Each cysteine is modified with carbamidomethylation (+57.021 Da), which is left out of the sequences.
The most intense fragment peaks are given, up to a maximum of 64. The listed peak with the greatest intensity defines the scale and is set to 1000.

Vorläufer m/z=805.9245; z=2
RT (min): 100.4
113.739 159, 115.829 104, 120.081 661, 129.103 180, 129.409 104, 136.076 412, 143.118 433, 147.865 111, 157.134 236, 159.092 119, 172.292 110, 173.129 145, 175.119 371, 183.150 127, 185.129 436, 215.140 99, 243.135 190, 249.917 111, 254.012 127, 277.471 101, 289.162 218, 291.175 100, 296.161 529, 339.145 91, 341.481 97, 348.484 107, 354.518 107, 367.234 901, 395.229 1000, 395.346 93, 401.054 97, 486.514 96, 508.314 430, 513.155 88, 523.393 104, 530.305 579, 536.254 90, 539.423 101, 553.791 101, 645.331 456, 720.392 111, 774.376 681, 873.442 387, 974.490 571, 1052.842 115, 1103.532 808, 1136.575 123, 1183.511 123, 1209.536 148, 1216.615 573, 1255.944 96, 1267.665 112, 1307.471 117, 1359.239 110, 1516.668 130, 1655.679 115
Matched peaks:
* 175.119 = y1
* 289.162 = y2
* 530.305 = y4
* 645.331 = y5
* 774.376 = y6
* 873.442 = y7
* 974.490 = y8
* 1103.532 = y9
* 1216.615 = y10
* 296.161 = b3
* 395.229 = b4
* 508.314 = b5
* 720.392 = b7-H2O
* 367.234 = a4
* 157.134 = int IA-CO
* 185.129 = int IA
* 215.140 = int LE-CO
* 243.135 = int LE
Peptide: [Gln->pyro-Glu]-QIAVLETVEDIQNR
Confidence in the match: 99%
Alternative assignments: none
Chemical formula: C69H115N19O25; Theoretical neutral mass: 1609.8312 Da; Precursor mass error: +2.0 ppm

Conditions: Peptides were generated by digestion with trypsin. Recorded on Q Exactive.